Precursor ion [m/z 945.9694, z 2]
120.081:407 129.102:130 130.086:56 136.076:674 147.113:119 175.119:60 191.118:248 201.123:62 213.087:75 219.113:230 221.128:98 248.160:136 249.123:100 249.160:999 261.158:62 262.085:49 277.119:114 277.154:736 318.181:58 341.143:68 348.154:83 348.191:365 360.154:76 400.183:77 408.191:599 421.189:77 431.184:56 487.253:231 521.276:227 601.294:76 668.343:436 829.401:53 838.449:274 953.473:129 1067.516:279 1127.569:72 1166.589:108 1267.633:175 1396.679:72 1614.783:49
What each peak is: a2 = 249.16, b2 = 277.15, imm(Y) = 136.08, y3 = 408.19, y5 = 668.34, imm(F) = 120.08, b3 = 348.19, y9 = 1067.52, y7 = 838.45, AF-CO internal = 191.12, AF internal = 219.11, y4 = 521.28, y11 = 1267.63, y2 = 248.16, y1-H2O = 129.10, y8 = 953.47, y1 = 147.11, FE internal = 277.12, y10 = 1166.59, FE-CO internal = 249.12, AFE internal = 348.15, NDGI internal = 400.18, FIC(cam) internal = 421.19, y12 = 1396.68, TV internal = 201.12, IF internal = 261.16, GIF internal = 318.18, y1-NH3 = 130.09, y14 = 1614.78, C(cam)T internal = 262.09
Possible sequences:
  YIAFETVNDGIFIC(cam)TK 99%
Mods: carbamidomethylation on C14; Formula: C87H131N19O26S; Monoisotopic mass: 1889.9233 Da; Mass error: +0.5 ppm; Explained intensity: 89%; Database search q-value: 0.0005; Precursor neutral mass: 1889.924 Da; Order not shown by the fragments: Y1-I2, G10-I11

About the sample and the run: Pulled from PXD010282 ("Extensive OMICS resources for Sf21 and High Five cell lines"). Species in the dataset: Spodoptera frugiperda and Trichoplusia ni. The sample: strain: Sf21; material: cells; extract: tryptic peptides, high pH reversed-phase prefractionated; method: MaxQuant Andromeda peak list, HCD FTMS. enzyme=trypsin. The peak lists were processed by MaxQuant, which moves fragments of known charge to their 1+ m/z.